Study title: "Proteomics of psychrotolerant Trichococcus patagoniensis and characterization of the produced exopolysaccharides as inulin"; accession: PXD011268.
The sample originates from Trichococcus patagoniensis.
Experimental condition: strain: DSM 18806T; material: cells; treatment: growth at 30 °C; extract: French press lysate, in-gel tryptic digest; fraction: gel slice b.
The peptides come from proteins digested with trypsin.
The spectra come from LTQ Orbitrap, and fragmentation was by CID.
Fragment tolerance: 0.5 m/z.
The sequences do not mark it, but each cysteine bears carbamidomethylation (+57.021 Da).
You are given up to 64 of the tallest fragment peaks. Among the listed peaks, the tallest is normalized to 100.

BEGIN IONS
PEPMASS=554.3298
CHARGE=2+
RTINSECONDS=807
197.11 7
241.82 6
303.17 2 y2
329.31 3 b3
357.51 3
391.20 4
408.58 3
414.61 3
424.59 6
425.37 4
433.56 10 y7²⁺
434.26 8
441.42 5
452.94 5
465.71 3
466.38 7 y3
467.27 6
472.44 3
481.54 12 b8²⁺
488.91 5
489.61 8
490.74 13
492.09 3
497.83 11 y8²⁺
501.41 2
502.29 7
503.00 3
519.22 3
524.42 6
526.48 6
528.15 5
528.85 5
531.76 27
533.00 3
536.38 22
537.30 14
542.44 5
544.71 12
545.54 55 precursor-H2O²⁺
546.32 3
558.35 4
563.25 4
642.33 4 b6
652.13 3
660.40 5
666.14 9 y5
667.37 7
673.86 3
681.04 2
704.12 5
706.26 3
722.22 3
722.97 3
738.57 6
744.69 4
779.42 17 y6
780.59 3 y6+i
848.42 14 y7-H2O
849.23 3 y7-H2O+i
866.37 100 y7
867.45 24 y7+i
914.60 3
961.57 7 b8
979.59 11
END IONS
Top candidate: LKSLEAYRK - 99%
Precursor mass error: +0.2 ppm
Intensity explained: 50%
Bond coverage: 7 of 8
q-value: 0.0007
From protein: Iron-regulated ABC transporter membrane component SufB (C8U37_11210, A0A2T5IIW4)
Species: Trichococcus patagoniensis
Neutral mass: 1106.645 Da